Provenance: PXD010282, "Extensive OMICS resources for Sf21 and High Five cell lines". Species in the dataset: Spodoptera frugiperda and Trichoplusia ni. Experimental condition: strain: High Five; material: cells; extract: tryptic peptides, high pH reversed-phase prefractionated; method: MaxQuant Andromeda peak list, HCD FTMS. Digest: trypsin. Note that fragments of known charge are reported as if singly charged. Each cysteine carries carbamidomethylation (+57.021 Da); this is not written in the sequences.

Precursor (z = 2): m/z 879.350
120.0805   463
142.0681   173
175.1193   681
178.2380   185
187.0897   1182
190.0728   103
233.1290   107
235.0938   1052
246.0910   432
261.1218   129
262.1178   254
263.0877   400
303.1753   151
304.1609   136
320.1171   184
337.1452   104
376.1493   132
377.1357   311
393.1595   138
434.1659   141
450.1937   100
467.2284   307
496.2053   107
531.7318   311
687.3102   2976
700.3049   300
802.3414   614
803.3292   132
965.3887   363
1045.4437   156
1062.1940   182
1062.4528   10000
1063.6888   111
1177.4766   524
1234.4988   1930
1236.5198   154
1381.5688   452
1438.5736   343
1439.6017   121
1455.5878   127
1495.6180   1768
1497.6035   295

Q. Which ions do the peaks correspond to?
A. imm. F (120.08) | y1 (175.12) | internal PY-CO (233.13) | a2 (235.09) | internal MGG (246.09) | internal PY (261.12) | internal GGF (262.12) | b2 (263.09) | y2 (304.16) | internal DPY (376.15) | b4 (377.14) | internal MGGF (393.16) | y3-NH3 (450.19) | y3 (467.23) | y8++ (531.73) | y5 (687.31) | y6 (802.34) | y7 (965.39) | y8-NH3 (1045.44) | y8 (1062.45) | y9 (1177.48) | y10 (1234.50) | y11 (1381.57) | y12 (1438.57) | y13 (1495.62)

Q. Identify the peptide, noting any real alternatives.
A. MMGGFGDPYDGYYER [0.99]

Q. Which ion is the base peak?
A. The identity of the m/z 1062.4528 peak is y8: the last 8 residues (PYDGYYER), charge 1+.

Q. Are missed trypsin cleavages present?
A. Missed cleavages: none.